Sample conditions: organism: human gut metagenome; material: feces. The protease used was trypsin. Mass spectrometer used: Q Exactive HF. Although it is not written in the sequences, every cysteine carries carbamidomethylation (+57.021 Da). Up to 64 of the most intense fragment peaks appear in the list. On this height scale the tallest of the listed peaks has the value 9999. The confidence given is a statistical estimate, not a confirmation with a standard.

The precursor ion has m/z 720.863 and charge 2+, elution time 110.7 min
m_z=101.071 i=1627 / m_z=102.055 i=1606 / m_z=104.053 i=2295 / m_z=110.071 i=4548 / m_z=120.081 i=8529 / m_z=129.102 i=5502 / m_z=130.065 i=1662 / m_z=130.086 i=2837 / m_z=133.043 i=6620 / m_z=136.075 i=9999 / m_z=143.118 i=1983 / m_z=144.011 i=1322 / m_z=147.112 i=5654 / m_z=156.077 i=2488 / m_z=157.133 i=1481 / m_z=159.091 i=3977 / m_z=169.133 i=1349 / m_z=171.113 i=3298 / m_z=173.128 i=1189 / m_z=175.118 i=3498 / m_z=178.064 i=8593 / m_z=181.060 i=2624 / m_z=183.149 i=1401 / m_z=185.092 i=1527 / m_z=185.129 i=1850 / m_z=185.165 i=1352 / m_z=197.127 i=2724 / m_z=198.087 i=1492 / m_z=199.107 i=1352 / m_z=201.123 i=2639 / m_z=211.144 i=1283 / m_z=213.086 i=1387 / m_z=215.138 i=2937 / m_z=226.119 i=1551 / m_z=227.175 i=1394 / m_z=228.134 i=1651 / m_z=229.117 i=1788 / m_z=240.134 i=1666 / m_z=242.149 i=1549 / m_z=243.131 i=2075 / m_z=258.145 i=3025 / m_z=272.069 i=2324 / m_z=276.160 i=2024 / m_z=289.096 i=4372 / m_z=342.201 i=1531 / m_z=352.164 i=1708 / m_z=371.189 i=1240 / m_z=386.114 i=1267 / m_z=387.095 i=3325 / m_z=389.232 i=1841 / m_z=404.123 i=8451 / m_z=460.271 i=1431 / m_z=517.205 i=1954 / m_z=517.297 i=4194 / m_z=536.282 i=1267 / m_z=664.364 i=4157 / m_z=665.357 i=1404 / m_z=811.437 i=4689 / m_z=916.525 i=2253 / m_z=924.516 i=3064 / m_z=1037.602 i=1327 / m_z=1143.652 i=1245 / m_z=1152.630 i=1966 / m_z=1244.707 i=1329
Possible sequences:
  CQDLLFFGALEK (confidence 0.99)
PTMs: only the fixed ones; Calculated mass: 1439.7119 Da; Bond coverage: 8 of 11; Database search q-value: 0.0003
Marked peaks:
y_1: 147.112
y_4: 460.271
y_5: 517.297
y_6: 664.364
y_7: 811.437
y_8: 924.516
y_9: 1037.602
y_10: 1152.630
b_2: 289.096
b_3: 404.123
b_4: 517.205
y_1-H2O: 129.102
y_1-NH3: 130.086
y_2-H2O: 258.145
b_2-NH3: 272.069
b_3-H2O: 386.114
b_3-NH3: 387.095
a_1: 133.043
int AL-CO: 157.133
int AL: 185.129
int DL-CO: 201.123
int LE-CO: 215.138
int LL: 227.175
int DL: 229.117
int GAL: 242.149
int LE: 243.131
int DLL: 342.201
int FFG: 352.164
int GALE: 371.189
immonium Q: 101.071
immonium E: 102.055
immonium F: 120.081